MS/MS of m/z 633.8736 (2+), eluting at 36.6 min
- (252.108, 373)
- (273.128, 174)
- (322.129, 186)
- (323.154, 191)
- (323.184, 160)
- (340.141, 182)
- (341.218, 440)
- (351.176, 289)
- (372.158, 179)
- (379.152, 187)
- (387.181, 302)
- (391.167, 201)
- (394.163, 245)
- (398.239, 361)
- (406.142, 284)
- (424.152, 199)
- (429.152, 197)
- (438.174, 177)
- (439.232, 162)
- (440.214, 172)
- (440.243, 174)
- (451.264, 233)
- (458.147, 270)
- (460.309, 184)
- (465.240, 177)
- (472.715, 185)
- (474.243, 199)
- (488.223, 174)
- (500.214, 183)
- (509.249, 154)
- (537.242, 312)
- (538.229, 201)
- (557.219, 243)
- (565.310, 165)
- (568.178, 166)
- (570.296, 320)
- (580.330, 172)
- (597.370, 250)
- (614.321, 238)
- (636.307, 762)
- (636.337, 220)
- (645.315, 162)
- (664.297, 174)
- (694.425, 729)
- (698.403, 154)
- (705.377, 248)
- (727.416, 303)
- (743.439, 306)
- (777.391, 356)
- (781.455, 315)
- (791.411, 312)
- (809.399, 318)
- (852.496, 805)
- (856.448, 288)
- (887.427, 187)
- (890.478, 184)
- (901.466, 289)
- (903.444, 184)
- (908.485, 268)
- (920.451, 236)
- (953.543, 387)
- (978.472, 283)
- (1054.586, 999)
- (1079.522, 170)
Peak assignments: y4 at 460.309, y5 at 597.370, y6 at 694.425, y7 at 781.455, y8 at 852.496, y9 at 953.543, y10 at 1054.586, int(HSLL) at 451.264
Best match: LVTTASPHSLLK
Assignment confidence: 0.99
PTMs: none
Formula: C57H99N15O17
Error: -1.3 ppm
Intensity explained: 23%
Bonds covered: 7 of 11
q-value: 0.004
Cleavage: one end was not made by the enzyme

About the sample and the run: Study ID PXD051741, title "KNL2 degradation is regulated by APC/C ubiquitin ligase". Organism(s): Arabidopsis thaliana. Recorded for this sample: extract: IgG bead affinity purification, in-gel tryptic digest. The protease here was trypsin. Recorded on maXis.